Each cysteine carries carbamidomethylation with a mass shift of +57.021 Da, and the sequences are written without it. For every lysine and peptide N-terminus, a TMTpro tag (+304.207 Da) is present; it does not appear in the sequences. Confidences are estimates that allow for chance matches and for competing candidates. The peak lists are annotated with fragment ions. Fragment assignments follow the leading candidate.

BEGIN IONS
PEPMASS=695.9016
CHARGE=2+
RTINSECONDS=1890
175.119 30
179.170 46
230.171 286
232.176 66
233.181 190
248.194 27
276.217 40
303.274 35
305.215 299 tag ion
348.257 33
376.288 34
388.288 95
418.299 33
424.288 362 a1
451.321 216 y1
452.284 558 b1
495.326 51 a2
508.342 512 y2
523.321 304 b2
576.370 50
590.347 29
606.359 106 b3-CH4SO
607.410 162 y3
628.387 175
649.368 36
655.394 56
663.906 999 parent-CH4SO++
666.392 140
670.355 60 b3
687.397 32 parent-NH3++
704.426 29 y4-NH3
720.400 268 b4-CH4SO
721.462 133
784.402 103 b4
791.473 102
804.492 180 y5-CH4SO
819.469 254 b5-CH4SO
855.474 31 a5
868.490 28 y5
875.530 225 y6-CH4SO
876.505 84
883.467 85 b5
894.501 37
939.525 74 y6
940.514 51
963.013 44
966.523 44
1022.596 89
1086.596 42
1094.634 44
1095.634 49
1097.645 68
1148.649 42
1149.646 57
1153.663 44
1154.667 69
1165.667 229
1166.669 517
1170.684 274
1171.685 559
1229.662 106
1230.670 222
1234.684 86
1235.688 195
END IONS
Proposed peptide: FAM[Oxidation]NVGK, probability 0.90
Bonds covered: 6 of 6; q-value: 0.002; Organism: Homo sapiens; Peptide ends: one end was not made by the enzyme; Order not shown by the fragments: none

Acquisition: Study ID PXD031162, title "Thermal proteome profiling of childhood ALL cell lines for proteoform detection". The sample under study is from Homo sapiens. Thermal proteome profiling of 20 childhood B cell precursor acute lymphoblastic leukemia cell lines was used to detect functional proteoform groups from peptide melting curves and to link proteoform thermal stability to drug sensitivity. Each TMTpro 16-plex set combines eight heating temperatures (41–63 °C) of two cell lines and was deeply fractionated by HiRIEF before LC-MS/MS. Cells heated 3 min at 8 temperatures (41–63 °C), freeze-thaw lysis, soluble fraction digested with Lys-C/trypsin, TMTpro 16-plex labeled (two cell lines per set), HiRIEF fractionation (pI 3-10), nanoLC C18 on Q Exactive HF, DDA top5 HCD. Sample conditions: material: cells; health: childhood B cell precursor acute lymphoblastic leukemia; extract: soluble protein after heat treatment; fraction: 56. Proteins were digested with trypsin. The instrument in this experiment was Q Exactive HF; ions were fragmented by HCD.